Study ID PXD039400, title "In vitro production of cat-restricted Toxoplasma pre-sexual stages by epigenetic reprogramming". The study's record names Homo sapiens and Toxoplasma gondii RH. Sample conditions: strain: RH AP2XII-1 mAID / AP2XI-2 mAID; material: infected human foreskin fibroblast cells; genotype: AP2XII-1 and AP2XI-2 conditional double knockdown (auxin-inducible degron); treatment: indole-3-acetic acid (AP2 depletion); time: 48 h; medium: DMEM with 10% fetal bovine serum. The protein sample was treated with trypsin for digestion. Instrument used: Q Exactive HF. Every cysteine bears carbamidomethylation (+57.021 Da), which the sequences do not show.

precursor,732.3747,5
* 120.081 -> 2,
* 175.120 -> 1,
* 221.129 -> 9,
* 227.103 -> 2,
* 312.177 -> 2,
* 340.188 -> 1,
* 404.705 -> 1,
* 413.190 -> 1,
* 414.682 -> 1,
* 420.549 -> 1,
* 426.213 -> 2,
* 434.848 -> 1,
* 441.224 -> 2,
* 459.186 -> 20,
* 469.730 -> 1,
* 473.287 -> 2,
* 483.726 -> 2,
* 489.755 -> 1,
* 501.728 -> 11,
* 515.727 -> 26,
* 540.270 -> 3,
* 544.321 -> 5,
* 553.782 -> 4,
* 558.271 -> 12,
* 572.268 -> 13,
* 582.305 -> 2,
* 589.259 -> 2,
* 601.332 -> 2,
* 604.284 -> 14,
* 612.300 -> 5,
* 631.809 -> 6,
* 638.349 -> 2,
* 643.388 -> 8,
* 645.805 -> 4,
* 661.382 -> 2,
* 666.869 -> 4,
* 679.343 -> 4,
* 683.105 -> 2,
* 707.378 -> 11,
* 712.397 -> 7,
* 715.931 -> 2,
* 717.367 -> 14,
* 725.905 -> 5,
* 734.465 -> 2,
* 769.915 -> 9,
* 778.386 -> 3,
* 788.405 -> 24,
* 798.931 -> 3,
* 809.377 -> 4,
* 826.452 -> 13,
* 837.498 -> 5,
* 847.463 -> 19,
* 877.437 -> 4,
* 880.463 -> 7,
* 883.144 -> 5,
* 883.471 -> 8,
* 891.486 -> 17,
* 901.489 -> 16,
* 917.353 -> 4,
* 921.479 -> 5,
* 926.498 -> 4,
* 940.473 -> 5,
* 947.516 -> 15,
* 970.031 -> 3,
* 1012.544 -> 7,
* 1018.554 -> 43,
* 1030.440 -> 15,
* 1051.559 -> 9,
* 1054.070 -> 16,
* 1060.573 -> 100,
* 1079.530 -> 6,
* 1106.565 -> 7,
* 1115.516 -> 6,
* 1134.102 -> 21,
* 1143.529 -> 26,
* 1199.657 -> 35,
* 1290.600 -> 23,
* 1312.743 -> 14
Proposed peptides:
1. TFPGDRPSCM(ox)LLFPEISPFHIGQLLALYEHR (confidence 90%)
Elemental formula: C168H253N43O45S2; Error: +2.7 ppm; Matched intensity: 45%; Bond coverage: 14 of 30; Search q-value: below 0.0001; Residues the ladder does not order: T1-L12, P14-E15, I16-S17, F19-H20, G22-L24
Peaks accounted for:
immonium F 120.081
y1+ 175.120
a2+ 221.129
internal PE 227.103
y2+ 312.177
internal PEI 340.188
internal PGDR 426.213
y3+ 441.224
y4+ 604.284
y18+++ 707.378
y5+ 717.367
y6+ 788.405
y13++ 798.931
b14-H2O++ 809.377
y14++ 847.463
y7-H2O+ 883.471
y7+ 901.489
y16++ 947.516
y18-H2O++ 1051.559
y18++ 1060.573
y19++ 1134.102
y10+ 1199.657
y11+ 1312.743